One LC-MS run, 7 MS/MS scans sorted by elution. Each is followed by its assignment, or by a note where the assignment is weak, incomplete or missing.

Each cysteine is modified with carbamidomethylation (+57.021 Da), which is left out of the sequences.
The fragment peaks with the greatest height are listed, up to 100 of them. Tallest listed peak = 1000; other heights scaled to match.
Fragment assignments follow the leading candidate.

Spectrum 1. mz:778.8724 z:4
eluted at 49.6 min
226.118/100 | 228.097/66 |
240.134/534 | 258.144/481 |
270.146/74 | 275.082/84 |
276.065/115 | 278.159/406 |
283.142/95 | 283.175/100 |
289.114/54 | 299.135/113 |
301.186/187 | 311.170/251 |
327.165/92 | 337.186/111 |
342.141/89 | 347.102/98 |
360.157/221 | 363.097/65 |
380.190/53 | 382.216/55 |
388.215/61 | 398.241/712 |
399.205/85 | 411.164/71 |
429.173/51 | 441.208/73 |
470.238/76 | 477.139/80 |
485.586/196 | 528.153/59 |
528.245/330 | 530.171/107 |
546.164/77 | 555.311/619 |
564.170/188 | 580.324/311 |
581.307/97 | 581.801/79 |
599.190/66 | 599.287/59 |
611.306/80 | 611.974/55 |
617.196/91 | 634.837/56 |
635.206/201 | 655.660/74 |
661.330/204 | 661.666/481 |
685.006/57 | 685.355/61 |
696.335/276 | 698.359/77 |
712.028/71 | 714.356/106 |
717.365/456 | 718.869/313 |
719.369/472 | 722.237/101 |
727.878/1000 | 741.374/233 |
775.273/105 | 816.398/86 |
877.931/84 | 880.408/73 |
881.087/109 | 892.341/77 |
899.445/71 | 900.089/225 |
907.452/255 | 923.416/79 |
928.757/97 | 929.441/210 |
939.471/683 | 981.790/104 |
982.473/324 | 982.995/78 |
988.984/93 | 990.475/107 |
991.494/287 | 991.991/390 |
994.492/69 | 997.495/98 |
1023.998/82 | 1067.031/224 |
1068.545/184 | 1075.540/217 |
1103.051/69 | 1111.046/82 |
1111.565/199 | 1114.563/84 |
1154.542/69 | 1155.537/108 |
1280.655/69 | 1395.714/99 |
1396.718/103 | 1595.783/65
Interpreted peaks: 555.311 y4; 278.159 y4 2+; 727.878 y12 2+; 485.586 y12 3+; 907.452 y15 2+; 991.494 y17 2+; 661.330 y17 3+; 685.006 y18 3+; 1075.540 y19 2+; 717.365 y19 3+; 1111.046 y20 2+; 928.757 y26 3+; 258.144 b3; 892.341 b10; 990.475 y8-NH3; 718.869 y12-H2O 2+; 719.369 y12-NH3 2+; 982.995 y17-NH3 2+; 1067.031 y19-NH3 2+; 240.134 b3-H2O; 311.170 b4-H2O; 599.287 b8-H2O; 276.065 internal CD; 289.114 internal SGGS; 337.186 internal APAP; 347.102 internal CDA; 360.157 internal PFN(+0.98); 363.097 internal SCD; 528.245 internal PAPFN(+0.98); 581.307 internal PAPAPF; 661.666 y17 3+ 13C; 991.991 y17 2+ 13C
Possible identities:
1) VASASGGSCDAPAPAPFN(+0.98)HRPGSHLDSHRR, probability 0.85

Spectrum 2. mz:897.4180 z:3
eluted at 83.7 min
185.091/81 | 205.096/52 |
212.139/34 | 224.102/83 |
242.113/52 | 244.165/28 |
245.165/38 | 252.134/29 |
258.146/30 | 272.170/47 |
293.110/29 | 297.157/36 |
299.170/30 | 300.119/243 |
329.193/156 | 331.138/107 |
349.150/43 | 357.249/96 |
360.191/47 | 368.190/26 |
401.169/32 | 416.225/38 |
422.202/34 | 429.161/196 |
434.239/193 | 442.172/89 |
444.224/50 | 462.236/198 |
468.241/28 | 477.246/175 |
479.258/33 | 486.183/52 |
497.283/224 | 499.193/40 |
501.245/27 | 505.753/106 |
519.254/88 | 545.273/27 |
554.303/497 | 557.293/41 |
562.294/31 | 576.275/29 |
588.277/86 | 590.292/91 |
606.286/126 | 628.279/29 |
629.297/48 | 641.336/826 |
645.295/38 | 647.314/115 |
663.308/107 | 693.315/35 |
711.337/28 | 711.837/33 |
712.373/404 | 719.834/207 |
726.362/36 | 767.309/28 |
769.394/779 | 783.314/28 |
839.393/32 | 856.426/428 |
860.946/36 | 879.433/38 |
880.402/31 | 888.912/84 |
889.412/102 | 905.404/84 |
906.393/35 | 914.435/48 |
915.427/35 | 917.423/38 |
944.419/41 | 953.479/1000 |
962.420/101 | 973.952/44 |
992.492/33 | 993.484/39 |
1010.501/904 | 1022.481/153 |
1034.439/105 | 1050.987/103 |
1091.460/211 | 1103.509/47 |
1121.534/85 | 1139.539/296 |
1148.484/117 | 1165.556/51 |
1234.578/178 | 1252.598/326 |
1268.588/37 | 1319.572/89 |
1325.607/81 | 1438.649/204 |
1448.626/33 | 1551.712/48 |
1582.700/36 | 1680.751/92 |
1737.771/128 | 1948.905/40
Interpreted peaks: none
Possible identities: unassigned

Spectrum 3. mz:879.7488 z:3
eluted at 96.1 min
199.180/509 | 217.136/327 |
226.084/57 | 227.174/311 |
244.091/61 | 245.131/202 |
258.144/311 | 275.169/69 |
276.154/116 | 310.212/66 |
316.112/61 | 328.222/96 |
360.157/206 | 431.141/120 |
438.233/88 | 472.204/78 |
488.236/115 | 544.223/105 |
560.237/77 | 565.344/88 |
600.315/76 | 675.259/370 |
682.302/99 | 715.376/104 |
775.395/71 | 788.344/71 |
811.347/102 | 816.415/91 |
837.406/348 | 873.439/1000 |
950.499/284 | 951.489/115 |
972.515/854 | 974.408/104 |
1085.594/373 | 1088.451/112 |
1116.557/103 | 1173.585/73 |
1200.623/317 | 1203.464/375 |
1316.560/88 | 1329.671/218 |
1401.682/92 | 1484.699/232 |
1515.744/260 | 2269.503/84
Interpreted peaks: 275.169 y2; 438.233 y3; 682.302 y5; 811.347 y6; 974.408 y7; 1088.451 y8; 1316.560 y10; 227.174 b2; 328.222 b3; 837.406 b7; 950.499 b8; 775.395 b13 2+; 258.144 y2-NH3; 310.212 b3-H2O; 199.180 a2; 472.204 internal NEID
Possible identities:
1) LLTQHEN(+0.98)IKNEIDNYEEDYQK, probability 0.75
2) LLTQ(+0.98)HENIKNEIDNYEEDYQK, probability 0.20
Localization is not certain.

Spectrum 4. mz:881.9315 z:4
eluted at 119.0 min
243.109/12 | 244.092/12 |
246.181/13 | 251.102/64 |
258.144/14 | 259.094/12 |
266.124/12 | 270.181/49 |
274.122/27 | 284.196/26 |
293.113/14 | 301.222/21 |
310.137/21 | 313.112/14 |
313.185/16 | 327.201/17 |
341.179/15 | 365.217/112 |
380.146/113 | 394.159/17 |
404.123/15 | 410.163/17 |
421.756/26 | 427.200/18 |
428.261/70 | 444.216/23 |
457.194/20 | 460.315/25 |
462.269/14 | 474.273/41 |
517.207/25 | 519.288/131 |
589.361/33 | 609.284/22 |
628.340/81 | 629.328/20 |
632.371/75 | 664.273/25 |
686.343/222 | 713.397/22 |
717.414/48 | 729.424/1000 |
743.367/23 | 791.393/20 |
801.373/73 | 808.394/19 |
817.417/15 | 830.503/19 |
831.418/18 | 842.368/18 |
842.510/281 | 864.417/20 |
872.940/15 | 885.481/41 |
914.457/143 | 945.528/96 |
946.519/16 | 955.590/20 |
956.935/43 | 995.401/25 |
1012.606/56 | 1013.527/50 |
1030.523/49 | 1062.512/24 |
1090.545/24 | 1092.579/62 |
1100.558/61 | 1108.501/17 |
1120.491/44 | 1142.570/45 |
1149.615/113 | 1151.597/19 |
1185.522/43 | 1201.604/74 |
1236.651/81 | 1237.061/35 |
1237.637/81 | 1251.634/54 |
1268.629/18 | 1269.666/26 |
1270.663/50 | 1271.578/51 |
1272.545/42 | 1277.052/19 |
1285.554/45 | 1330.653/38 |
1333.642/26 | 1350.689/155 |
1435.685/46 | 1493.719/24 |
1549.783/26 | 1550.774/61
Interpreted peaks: 462.269 y4; 519.288 y5; 632.371 y6; 729.424 y7; 365.217 y7 2+; 842.510 y8; 421.756 y8 2+; 955.590 y9; 1012.606 y10; 956.935 b17 2+; 1120.491 b20 2+; 1285.554 b24 2+; 743.367 b7-H3PO4; 1277.052 b24-NH3 2+; 258.144 internal SGI; 284.196 internal GIL; 341.179 internal PKD; 457.194 internal EPTE
Possible identities:
1) FVSDS(+79.97)PKDAKEPLSTTEPTEEGSGILPLGSVTR, probability 0.50
2) FVS(+79.97)DSPKDAKEPLSTTEPTEEGSGILPLGSVTR, probability 0.10
3) FVSDSPKDAKEPLS(+79.97)TTEPTEEGSGILPLGSVTR, probability 0.10
4) FVSDSPKDAKEPLSTT(+79.97)EPTEEGSGILPLGSVTR, probability 0.05
Localization is not certain.

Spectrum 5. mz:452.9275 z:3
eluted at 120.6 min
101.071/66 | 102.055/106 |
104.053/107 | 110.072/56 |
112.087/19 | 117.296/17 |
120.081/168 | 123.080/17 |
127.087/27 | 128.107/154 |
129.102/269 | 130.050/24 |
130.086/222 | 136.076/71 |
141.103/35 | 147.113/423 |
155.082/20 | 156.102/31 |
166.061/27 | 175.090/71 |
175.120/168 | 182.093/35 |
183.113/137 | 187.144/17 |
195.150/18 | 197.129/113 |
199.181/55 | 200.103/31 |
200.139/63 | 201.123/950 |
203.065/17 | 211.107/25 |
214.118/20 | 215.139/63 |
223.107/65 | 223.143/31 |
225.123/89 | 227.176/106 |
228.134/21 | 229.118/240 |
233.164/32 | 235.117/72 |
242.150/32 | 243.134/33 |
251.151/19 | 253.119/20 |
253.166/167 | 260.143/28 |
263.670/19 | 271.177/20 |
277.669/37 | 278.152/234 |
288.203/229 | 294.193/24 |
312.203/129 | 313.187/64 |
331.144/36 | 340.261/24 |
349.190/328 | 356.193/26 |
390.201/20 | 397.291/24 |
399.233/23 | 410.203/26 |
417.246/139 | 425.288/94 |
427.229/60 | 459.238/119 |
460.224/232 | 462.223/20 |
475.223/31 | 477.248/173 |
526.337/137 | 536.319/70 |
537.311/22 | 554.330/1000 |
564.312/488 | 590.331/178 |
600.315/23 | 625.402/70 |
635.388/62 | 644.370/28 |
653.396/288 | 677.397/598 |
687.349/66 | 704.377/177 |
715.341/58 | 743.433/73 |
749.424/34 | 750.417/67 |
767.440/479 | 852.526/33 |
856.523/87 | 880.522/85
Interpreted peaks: 147.113 y1; 278.152 y2; 349.190 y3; 477.248 y4; 590.331 y5; 704.377 y6; 156.102 b1; 312.203 b2; 425.288 b3; 554.330 b4; 277.669 b4 2+; 653.396 b5; 767.440 b6; 880.522 b7; 129.102 y1-H2O; 130.086 y1-NH3; 260.143 y2-H2O; 459.238 y4-H2O; 460.224 y4-NH3; 687.349 y6-NH3; 294.193 b2-H2O; 536.319 b4-H2O; 635.388 b5-H2O; 749.424 b6-H2O; 750.417 b6-NH3; 128.107 a1; 397.291 a3; 526.337 a4; 625.402 a5; 852.526 a7; 200.103 internal QA; 200.139 internal NL-CO; 201.123 internal EV-CO; 211.107 internal EV-H2O; 214.118 internal VN; 215.139 internal LE-CO; 225.123 internal LE-H2O; 228.134 internal NL; 229.118 internal EV; 242.150 internal LQ; 243.134 internal LE; 313.187 internal LQA; 331.144 internal QAM; 356.193 internal NLQ; 399.233 internal RLE; 427.229 internal NLQA; 101.071 Imm-Q; 102.055 Imm-E; 104.053 Imm-M; 112.087 Imm-R-NH3
Possible identities:
1) (+42.01)-LRLEVNLQAMK, probability 0.90

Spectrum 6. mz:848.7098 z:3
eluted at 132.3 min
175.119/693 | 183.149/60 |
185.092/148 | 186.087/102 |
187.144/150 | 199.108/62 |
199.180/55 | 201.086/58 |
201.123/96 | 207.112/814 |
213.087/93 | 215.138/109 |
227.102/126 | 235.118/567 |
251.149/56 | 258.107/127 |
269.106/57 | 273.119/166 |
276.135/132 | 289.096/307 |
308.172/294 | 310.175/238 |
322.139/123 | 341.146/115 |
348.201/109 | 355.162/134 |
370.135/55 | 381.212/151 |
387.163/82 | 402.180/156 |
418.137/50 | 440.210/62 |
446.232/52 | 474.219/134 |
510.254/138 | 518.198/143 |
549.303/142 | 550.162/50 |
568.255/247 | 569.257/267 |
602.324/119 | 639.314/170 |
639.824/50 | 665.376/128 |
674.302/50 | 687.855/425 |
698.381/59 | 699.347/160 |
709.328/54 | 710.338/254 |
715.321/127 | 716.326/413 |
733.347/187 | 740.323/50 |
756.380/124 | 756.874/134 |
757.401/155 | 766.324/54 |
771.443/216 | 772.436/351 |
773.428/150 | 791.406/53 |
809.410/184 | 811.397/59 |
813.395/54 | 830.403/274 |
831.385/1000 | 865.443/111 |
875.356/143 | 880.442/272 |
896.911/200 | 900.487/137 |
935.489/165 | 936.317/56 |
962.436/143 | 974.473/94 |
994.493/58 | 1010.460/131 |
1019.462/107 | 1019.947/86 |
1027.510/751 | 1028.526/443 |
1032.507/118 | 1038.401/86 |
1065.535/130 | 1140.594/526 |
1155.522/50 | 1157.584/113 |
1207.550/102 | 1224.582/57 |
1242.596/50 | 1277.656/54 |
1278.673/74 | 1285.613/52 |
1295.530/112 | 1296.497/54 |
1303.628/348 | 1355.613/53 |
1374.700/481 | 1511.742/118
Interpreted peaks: 310.175 y2; 381.212 y3; 510.254 y4; 710.338 y6; 809.410 y7; 880.442 y8; 1027.510 y9; 1140.594 y10; 1277.656 y11; 1374.700 y12; 687.855 y12 2+; 896.911 y16 2+; 962.436 y17 2+; 1019.462 y18 2+; 1155.522 y21 2+; 322.139 b3; 791.406 y7-H2O; 1010.460 y18-H2O 2+; 207.112 a2; 273.119 internal SGQ; 348.201 internal PHI; 387.163 internal SGQN; 418.137 internal NMGD; 665.376 internal PHIFAV
Possible identities:
1) AYSGQNMGDMDPHIFAVAEEAYK, probability 0.99

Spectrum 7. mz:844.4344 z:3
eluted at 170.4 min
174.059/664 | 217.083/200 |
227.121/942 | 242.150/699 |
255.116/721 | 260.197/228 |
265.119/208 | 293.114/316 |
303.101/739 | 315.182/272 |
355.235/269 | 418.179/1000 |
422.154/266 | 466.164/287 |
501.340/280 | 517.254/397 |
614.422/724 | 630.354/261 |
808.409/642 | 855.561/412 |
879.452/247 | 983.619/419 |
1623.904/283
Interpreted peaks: 260.197 y2; 501.340 y4; 614.422 y5; 855.561 y7; 983.619 y8; 174.059 b1; 303.101 b2; 466.164 b3; 355.235 internal QIL; 422.154 internal EYE
Possible identities:
1) (+26.02)-M(+15.99)EYEWKPDEQGLQQILQLLK, probability 0.40

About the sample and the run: Organism(s): Mus musculus. For digestion, trypsin was used. The spectra were recorded on Q Exactive Plus.